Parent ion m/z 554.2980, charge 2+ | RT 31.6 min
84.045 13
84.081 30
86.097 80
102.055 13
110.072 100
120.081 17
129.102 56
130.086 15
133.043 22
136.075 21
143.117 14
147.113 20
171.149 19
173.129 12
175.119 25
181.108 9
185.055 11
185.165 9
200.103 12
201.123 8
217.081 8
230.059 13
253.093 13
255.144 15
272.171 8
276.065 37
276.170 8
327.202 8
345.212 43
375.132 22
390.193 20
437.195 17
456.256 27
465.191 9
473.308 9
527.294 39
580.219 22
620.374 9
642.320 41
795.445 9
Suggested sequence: C[+57.0215]DVLFKPTK (0.99)
Modified residues: carbamidomethylation on C1
Formula: C50H82N12O14S
Mass error: +1.8 ppm
Intensity explained: 42%
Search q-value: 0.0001
Neutral mass: 1106.581 Da
Annotation: y1 at 147.113, y3 at 345.212, y4 at 473.308, y5 at 620.374, b2 at 276.065, b3 at 375.132, y1-H2O at 129.102, y1-NH3 at 130.086, y3-H2O at 327.202, a1 at 133.043, imm(K-NH3) at 84.081, imm(L/I) at 86.097, imm(F) at 120.081

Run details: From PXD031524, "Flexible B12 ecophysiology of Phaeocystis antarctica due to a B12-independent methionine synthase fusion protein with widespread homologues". The sample comes from Phaeocystis antarctica. Proteolytic enzyme: trypsin. Spectra were acquired on Q Exactive.